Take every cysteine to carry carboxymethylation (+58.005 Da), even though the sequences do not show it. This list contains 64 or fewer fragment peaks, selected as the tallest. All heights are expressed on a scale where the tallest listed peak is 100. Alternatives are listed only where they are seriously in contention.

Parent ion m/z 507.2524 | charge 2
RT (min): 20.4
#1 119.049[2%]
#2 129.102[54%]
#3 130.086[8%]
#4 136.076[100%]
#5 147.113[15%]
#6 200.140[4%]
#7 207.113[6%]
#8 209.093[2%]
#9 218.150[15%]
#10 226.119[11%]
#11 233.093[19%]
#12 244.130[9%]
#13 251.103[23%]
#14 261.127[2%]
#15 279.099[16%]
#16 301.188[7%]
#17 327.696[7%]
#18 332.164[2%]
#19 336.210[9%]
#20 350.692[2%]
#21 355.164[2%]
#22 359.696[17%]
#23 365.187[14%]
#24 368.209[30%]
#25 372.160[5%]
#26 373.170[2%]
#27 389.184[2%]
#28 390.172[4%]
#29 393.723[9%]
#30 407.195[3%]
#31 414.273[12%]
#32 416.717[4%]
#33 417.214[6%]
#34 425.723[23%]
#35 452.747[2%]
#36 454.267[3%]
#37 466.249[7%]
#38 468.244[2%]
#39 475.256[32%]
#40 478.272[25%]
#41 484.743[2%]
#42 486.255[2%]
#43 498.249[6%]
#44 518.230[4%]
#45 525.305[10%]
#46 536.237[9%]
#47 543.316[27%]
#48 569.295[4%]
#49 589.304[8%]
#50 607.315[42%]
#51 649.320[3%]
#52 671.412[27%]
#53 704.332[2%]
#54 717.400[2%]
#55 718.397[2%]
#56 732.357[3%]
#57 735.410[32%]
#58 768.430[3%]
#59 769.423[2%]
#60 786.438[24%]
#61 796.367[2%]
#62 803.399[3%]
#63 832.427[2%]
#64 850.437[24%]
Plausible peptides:
1. YDKELM[Oxidation]AK [0.99]
Modifications: oxidation on M6
Precursor error: +0.3 ppm
Intensity explained: 87%
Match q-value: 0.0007
Protein: Paramyosin (MEDL_24660, A0A8S3RM96)
Precursor neutral mass: 1012.490 Da
Peak identities: y1-H2O = 129.102, y1-NH3 = 130.086, immonium Y = 136.076, y1 = 147.113, y2-H2O = 200.140, y2 = 218.150, internal DK = 244.130, a2 = 251.103, internal LM[Oxidation] = 261.127, b2 = 279.099, y3-CH4SO = 301.188, internal LM[Oxidation]A = 332.164, y6-CH4SO++ = 336.210, internal DKE-H2O = 355.164, y6-NH3++ = 359.696, y3 = 365.187, y6++ = 368.209, internal ELM[Oxidation]-H2O = 372.160, internal DKE = 373.170, b3-H2O = 389.184, internal ELM[Oxidation] = 390.172, y7-CH4SO++ = 393.723, b3 = 407.195, y4-CH4SO = 414.273, y7-H2O++ = 416.717, y7++ = 425.723, precursor-CH4SO++ = 475.256, y4 = 478.272, internal DKEL = 486.255, precursor-H2O++ = 498.249, b4-H2O = 518.230, b4 = 536.237, y5-CH4SO = 543.316, y5-H2O = 589.304, y5 = 607.315, b5 = 649.320, y6-CH4SO = 671.412, y6-H2O = 717.400, b6-CH4SO = 732.357, y6 = 735.410, y7-CH4SO = 786.438, b7-CH4SO = 803.399, y7-H2O = 832.427, y7 = 850.437

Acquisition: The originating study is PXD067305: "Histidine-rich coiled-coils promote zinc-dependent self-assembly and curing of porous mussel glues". Origin (species): Mytilus edulis. Digestion: trypsin. Acquisition was done on Orbitrap Fusion.